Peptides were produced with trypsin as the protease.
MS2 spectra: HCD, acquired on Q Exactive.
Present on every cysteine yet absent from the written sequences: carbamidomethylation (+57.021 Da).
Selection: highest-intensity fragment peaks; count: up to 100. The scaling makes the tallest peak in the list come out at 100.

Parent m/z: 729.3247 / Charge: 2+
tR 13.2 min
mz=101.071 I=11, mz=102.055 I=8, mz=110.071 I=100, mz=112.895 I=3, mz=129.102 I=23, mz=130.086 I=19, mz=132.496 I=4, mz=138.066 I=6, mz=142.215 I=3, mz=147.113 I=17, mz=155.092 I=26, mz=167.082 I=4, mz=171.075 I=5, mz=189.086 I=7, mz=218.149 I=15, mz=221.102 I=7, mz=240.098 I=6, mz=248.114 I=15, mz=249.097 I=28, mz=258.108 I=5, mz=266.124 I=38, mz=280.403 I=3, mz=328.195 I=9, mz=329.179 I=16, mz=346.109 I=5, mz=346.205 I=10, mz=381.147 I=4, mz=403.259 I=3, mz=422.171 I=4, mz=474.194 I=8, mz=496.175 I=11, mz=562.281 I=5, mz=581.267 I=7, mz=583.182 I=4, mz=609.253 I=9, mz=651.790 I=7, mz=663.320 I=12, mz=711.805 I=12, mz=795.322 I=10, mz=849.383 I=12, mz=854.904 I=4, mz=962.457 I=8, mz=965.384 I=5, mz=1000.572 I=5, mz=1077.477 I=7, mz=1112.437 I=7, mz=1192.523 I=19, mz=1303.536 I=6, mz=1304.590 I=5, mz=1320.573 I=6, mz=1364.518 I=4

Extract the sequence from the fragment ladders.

The precursor at m/z 729.3247 with charge 2+ has a neutral mass of 1456.635 Da.

From a start of water plus a proton (19.018), the y ions read from the C-terminal end:
y1 147.113: +128.095 = K
y2 218.149: +71.036 = A
y3 346.205: +128.056 = Q
y5 562.281: +216.076 = tentatively D + T, or E + S, order unknown
y6 663.320: +101.039 = T
y 849.383: +186.063 = tentatively W, or A + D, or E + G, order unknown
y 962.457: +113.074 = L/I
y 1077.477: +115.020 = D
y 1192.523: +115.046 = D
y 1320.573: +128.050 = Q
MH+ exceeds the last y ion by 137.07, corresponding to H

b ions in order from the N-terminus, measured from a proton (1.007):
b2 266.124: +265.117 = tentatively H + Q, order unknown
b3 381.147: +115.023 = D
b4 496.175: +115.028 = D
b5 609.253: +113.078 = L/I
b 795.322: +186.069 = tentatively W, or A + D, or E + G, order unknown
b 1112.437: +317.115 = tentatively M + W, order unknown
Gap between the last b ion and the whole peptide (MH+, less water): 327.19 = a stretch of undetermined residues

Together the steps give HQDDL[186.069]T[216.076]QAK, with each open stretch written as its mass. I and L are not distinguished.

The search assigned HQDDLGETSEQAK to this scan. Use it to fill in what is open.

186.069: GE, 186.064 by calculation
216.076: SE, 216.075 by calculation
The whole peptide comes to 1456.643 Da, against 1456.635 measured.

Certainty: confident, 99%
Fragment annotation: 101.071 [Imm-Q] | 102.055 [Imm-E] | 110.071 [Imm-H] | 129.102 [y1-H2O] | 130.086 [y1-NH3] | 147.113 [y1] | 171.075 [TS-H2O internal] | 189.086 [TS internal] | 218.149 [y2] | 240.098 [EQ-H2O internal] | 248.114 [b2-H2O] | 249.097 [b2-NH3] | 258.108 [EQ internal] | 266.124 [b2] | 328.195 [y3-H2O] | 329.179 [y3-NH3] | 346.205 [y3] | 381.147 [b3] | 496.175 [b4] | 562.281 [y5] | 581.267 [a5] | 609.253 [b5] | 651.790 [y12-H2O^2+] | 663.320 [y6] | 795.322 [b7] | 849.383 [y8] | 962.457 [y9] | 965.384 [b9-H2O] | 1077.477 [y10] | 1112.437 [b10] | 1192.523 [y11] | 1303.536 [y12-NH3] | 1320.573 [y12]